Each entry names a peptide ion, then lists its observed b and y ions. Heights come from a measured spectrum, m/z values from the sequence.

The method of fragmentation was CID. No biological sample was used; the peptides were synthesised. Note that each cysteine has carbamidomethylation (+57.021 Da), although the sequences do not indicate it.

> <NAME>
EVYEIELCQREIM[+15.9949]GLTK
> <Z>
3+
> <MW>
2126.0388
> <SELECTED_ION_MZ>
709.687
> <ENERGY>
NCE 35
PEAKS
747.38 (100) [y(12)^2] 803.92 (67) [y(13)^2] 949.97 (39) [y(15)^2]
634.31 (38) [b(5)] 682.85 (28) [y(11)^2] 626.31 (27) [y(10)^2]
868.44 (25) [y(14)^2] 807.43 (5) [y(7)] 482.27 (4) [y(8)^2]
678.39 (4) [y(6)] 546.30 (3) [y(9)^2] 565.30 (3) [y(5)]
521.22 (2) [b(4)] 876.43 (2) [b(7)] 418.27 (1) [y(4)]
660.82 (1) [b(10)^2] 763.35 (1) [b(6)]

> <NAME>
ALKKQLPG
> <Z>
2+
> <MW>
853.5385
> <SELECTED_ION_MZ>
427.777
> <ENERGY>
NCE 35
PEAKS
682.46 (100) [b(6)] 173.09 (76) [y(2)] 335.72 (56) [y(6)^2]
670.42 (37) [y(6)] 542.33 (24) [y(5)] 392.26 (22) [y(7)^2]
390.26 (14) [b(7)^2] 185.13 (8) [b(2)] 286.18 (8) [y(3)]
569.38 (7) [b(5)] 313.22 (3) [b(3)] 441.32 (3) [b(4)]
341.73 (2) [b(6)^2] 414.23 (2) [y(4)]

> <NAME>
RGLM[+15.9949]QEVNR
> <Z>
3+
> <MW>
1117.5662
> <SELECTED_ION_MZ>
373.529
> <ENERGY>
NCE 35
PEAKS
366.18 (100) [b(6)^2] 388.23 (97) [y(3)] 175.12 (69) [y(1)]
474.25 (28) [b(4)] 237.63 (26) [b(4)^2] 517.27 (20) [y(4)]
289.16 (19) [y(2)] 327.21 (18) [b(3)] 301.66 (15) [b(5)^2]
396.69 (11) [y(6)^2] 645.33 (11) [y(5)] 415.71 (9) [b(7)^2]
323.17 (8) [y(5)^2] 602.31 (7) [b(5)] 259.14 (5) [y(4)^2]
472.73 (5) [b(8)^2] 481.74 (5) [y(8)^2] 453.23 (4) [y(7)^2]
194.62 (3) [y(3)^2] 214.13 (3) [b(2)] 731.35 (3) [b(6)]

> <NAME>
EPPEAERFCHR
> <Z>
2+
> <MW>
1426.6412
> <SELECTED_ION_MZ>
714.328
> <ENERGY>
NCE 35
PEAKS
649.81 (100) [y(10)^2] 601.28 (6) [y(9)^2] 552.75 (4) [y(8)^2]
488.23 (3) [y(7)^2] 619.28 (2) [y(4)] 1253.54 (2) [b(10)]
775.38 (1) [y(5)]

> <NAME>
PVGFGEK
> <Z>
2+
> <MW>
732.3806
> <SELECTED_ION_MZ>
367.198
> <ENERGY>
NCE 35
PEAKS
537.27 (100) [y(5)] 197.13 (21) [b(2)] 636.34 (17) [y(6)]
587.28 (9) [b(6)] 147.11 (5) [y(1)] 333.18 (3) [y(3)]
480.25 (3) [y(4)] 254.15 (2) [b(3)] 401.22 (2) [b(4)]

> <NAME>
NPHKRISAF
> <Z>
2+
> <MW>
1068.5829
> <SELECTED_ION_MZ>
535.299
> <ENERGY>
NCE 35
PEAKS
429.75 (100) [y(7)^2] 721.44 (5) [y(6)] 452.76 (3) [b(8)^2]
478.28 (3) [y(8)^2] 593.34 (2) [y(5)] 858.49 (2) [y(7)]

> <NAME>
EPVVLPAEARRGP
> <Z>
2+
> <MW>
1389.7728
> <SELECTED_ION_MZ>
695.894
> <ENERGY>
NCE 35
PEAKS
631.37 (100) [y(12)^2] 853.46 (8) [y(8)] 556.33 (7) [y(5)]
582.85 (7) [y(11)^2] 638.36 (5) [b(12)^2] 427.24 (2) [y(8)^2]
483.78 (2) [y(9)^2] 533.31 (2) [y(10)^2] 538.32 (2) [b(5)]
609.85 (2) [b(11)^2] 835.46 (2) [b(8)] 966.55 (2) [y(9)]
329.19 (1) [y(3)] 1065.62 (1) [y(10)]

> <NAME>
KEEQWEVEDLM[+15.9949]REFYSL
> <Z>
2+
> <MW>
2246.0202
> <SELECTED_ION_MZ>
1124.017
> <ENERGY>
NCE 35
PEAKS
1014.95 (100) [b(15)^2] 1058.48 (76) [b(8)] 1074.53 (63) [y(8)]
1173.51 (63) [b(9)] 933.42 (45) [b(14)^2] 1318.60 (32) [y(10)]
1189.56 (30) [y(9)] 1417.67 (29) [y(11)] 814.41 (28) [y(6)]
929.44 (22) [b(7)] 1546.71 (20) [y(12)] 830.37 (17) [b(6)]
1059.97 (16) [y(16)^2] 1732.79 (15) [y(13)] 961.44 (14) [y(7)]
1286.59 (13) [b(10)] 859.89 (12) [b(13)^2] 701.33 (9) [b(5)]
795.37 (9) [b(12)^2] 1433.63 (6) [b(11)] 1989.89 (5) [y(15)]
387.19 (4) [b(3)] 1589.73 (4) [b(12)] 1718.77 (4) [b(13)]
1860.85 (4) [y(14)] 515.25 (3) [b(4)] 930.93 (3) [y(14)^2]
995.45 (3) [y(15)^2] 529.27 (2) [y(4)] 537.77 (2) [y(8)^2]
658.31 (2) [y(5)] 773.86 (2) [y(12)^2] 866.90 (2) [y(13)^2]
1865.84 (2) [b(14)] 659.80 (1) [y(10)^2]

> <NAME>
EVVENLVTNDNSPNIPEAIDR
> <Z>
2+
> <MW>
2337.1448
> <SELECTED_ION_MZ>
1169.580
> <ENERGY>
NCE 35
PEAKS
700.36 (100) [y(6)] 1024.54 (36) [y(9)] 1638.80 (36) [b(15)]
1555.73 (16) [y(14)] 1314.62 (14) [b(12)] 1111.57 (9) [y(10)]
474.27 (8) [y(4)] 1340.64 (8) [y(12)] 1454.69 (8) [y(13)]
1113.54 (5) [b(10)] 1654.80 (5) [y(15)] 783.42 (4) [b(7)]
813.45 (4) [y(7)] 1225.62 (4) [y(11)] 1227.59 (4) [b(11)]
684.36 (3) [b(6)] 884.47 (2) [b(8)] 941.47 (2) [y(17)^2]
998.52 (2) [b(9)] 1005.99 (2) [y(18)^2] 927.49 (1) [y(8)]
1055.52 (1) [y(19)^2] 1525.71 (1) [b(14)] 1864.89 (1) [b(17)]

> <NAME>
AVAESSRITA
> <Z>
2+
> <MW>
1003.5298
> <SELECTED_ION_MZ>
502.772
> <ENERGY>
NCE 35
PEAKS
458.22 (100) [b(5)] 814.44 (38) [b(8)] 834.43 (29) [y(8)]
634.35 (20) [y(6)] 191.10 (15) [y(2)] 417.72 (15) [y(8)^2]
701.36 (10) [b(7)] 763.39 (10) [y(7)] 171.11 (8) [b(2)]
547.32 (8) [y(5)] 371.19 (7) [b(4)] 407.72 (6) [b(8)^2]
242.15 (5) [b(3)] 304.19 (4) [y(3)] 460.29 (4) [y(4)]
351.18 (3) [b(7)^2] 467.25 (2) [y(9)^2] 545.26 (2) [b(6)]
915.49 (2) [b(9)]

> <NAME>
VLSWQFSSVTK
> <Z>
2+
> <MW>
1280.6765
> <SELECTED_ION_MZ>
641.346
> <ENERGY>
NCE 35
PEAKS
1069.53 (100) [y(9)] 796.42 (41) [y(7)] 668.36 (38) [y(6)]
535.27 (24) [y(9)^2] 982.50 (22) [y(8)] 521.29 (21) [y(5)]
213.16 (17) [b(2)] 614.33 (17) [b(5)] 434.26 (16) [y(4)]
300.19 (8) [b(3)] 591.81 (8) [y(10)^2] 248.16 (7) [y(2)]
491.75 (5) [y(8)^2] 761.40 (5) [b(6)] 848.43 (5) [b(7)]
486.27 (4) [b(4)] 1034.53 (4) [b(9)] 347.23 (3) [y(3)]
1135.58 (3) [b(10)] 935.46 (2) [b(8)] 1182.62 (2) [y(10)]